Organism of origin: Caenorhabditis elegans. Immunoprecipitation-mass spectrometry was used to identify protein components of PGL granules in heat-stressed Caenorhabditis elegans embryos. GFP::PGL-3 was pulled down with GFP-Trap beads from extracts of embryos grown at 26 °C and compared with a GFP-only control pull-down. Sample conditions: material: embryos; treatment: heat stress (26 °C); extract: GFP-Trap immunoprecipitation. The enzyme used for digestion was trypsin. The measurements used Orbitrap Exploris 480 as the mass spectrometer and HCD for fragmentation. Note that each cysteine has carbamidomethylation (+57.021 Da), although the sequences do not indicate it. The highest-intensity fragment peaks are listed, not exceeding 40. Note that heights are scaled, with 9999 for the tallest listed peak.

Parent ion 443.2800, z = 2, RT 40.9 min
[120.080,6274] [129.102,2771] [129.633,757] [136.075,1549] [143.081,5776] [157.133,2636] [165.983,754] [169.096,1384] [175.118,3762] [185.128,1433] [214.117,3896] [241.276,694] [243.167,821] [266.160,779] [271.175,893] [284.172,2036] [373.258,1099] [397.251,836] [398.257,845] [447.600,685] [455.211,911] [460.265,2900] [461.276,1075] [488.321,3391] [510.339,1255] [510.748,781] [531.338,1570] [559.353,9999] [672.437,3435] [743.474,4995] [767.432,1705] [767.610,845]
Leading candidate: AAALASLIR (99%)
Modified residues: none
Elemental formula: C39H72N12O11
Theoretical neutral mass: 884.5444 Da
Protein match: Ral GTPase-activating protein subunit alpha/beta N-terminal domain-containing protein (hgap-2, A0A1I6CM66)
Species: Caenorhabditis elegans
Residues the ladder does not order: S6-I8
Assigned peaks: y1 +R (175.118) | y4 +SLI (488.321) | y5 +A (559.353) | y6 +L (672.437) | y7 +A (743.474) | b2 +AA (143.081) | b3 +A (214.117) | y2-17 (271.175) | int(AL-28) (157.133) | int(AL) (185.128)